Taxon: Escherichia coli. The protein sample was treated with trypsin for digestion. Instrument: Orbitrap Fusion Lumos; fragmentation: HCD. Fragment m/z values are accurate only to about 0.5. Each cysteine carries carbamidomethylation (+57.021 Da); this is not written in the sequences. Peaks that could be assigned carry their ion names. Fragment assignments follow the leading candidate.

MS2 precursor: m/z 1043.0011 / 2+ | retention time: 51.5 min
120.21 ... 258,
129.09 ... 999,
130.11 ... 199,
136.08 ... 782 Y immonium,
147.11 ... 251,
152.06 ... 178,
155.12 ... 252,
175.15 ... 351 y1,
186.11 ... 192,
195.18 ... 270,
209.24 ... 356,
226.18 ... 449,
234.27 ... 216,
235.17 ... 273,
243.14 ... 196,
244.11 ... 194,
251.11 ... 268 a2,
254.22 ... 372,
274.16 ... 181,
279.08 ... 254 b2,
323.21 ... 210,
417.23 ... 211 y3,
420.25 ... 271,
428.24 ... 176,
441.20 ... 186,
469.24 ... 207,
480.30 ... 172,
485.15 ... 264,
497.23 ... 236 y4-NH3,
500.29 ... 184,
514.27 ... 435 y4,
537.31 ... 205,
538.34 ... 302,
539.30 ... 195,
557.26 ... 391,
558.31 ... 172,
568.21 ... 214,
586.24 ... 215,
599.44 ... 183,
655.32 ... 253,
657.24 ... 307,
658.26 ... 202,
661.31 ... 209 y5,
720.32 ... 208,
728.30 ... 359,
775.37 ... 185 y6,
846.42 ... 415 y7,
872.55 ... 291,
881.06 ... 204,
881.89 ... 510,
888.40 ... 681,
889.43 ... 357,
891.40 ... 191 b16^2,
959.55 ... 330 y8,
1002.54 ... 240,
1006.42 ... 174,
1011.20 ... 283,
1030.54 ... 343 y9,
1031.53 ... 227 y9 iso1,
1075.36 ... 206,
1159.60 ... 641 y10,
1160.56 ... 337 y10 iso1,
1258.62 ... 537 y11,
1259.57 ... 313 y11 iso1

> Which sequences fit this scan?
  DYTDGM[+15.9949]KVEALANFPIER (secure)